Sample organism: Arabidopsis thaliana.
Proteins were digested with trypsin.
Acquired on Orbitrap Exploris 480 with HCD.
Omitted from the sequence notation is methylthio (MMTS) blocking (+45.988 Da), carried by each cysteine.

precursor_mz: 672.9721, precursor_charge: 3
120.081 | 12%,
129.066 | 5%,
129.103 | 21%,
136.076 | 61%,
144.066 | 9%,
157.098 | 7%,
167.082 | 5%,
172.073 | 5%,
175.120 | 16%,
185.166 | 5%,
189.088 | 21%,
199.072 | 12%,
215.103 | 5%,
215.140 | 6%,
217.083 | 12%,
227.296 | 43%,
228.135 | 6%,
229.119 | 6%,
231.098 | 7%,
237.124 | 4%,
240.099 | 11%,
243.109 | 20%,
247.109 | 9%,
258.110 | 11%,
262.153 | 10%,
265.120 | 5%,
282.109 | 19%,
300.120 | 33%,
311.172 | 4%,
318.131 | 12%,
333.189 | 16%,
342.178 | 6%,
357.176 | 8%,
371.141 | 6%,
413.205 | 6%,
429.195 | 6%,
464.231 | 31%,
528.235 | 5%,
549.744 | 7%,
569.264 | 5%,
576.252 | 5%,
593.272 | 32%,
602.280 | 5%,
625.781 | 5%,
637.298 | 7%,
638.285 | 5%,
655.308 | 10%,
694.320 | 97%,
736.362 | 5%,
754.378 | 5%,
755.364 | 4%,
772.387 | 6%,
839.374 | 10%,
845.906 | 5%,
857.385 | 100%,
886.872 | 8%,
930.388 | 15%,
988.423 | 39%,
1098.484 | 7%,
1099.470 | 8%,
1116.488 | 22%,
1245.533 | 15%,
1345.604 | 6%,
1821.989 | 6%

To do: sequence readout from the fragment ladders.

The precursor, m/z 672.9721 with charge state 3+, has neutral mass 2015.894 Da.

y series read C-terminus first; origin at water plus a proton (19.018):
y1 175.120: +156.102 = R
y2 262.153: +87.033 = S
y3 333.189: +71.036 = A
y4 464.231: +131.042 = M
y5 593.272: +129.041 = E
y6 694.320: +101.048 = T
y7 857.385: +163.065 = Y
y8 988.423: +131.038 = M
y9 1116.488: +128.065 = Q
y10 1245.533: +129.045 = E
Last y ion to MH+: 771.37 = a stretch of undetermined residues

b ladder (N-terminus first), start = proton (1.007):
b2 217.083: +216.076 = perhaps D + T, or E + S (order unknown)
b3 318.131: +101.048 = T
b? 602.280: +284.149 = perhaps Q + R (order unknown)
b? 772.387: +170.107 = perhaps A + V, or G + L/I (order unknown)

Result: [gap 216.076]T[gap 284.149][gap 170.107]EQMYTEMASR, incomplete where a mass is shown.

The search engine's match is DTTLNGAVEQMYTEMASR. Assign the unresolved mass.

- DT: calculated 216.075, observed 216.076
- LNG: calculated 284.148, observed 284.149
- AV: calculated 170.106, observed 170.107
Peptide mass: 2015.893 Da (calculated).

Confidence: 0.99
Interpreted peaks: 129.066: internal GA | 136.076: immonium Y | 172.073: internal NG | 175.120: y(1)+ | 189.088: a(2)+ | 199.072: b(2)-H2O+ | 215.140: internal TL | 217.083: b(2)+ | 228.135: internal LN | 229.119: internal VE | 231.098: internal TE | 237.124: internal YT-CO | 240.099: internal EQ-H2O | 243.109: internal NGA | 247.109: internal YT-H2O | 258.110: internal EQ | 262.153: y(2)+ | 265.120: internal YT | 300.120: b(3)-H2O+ | 318.131: b(3)+ | 333.189: y(3)+ | 342.178: internal NGAV | 357.176: internal VEQ | 413.205: b(4)-H2O+ | 429.195: y(7)++ | 464.231: y(4)+ | 528.235: b(5)-NH3+ | 549.744: y(9)-H2O++ | 576.252: y(5)-NH3+ | 593.272: y(5)+ | 602.280: b(6)+ | 655.308: b(7)-H2O+ | 694.320: y(6)+ | 754.378: b(8)-H2O+ | 755.364: b(8)-NH3+ | 772.387: b(8)+ | 839.374: y(7)-H2O+ | 857.385: y(7)+ | 988.423: y(8)+ | 1098.484: y(9)-H2O+ | 1116.488: y(9)+ | 1245.533: y(10)+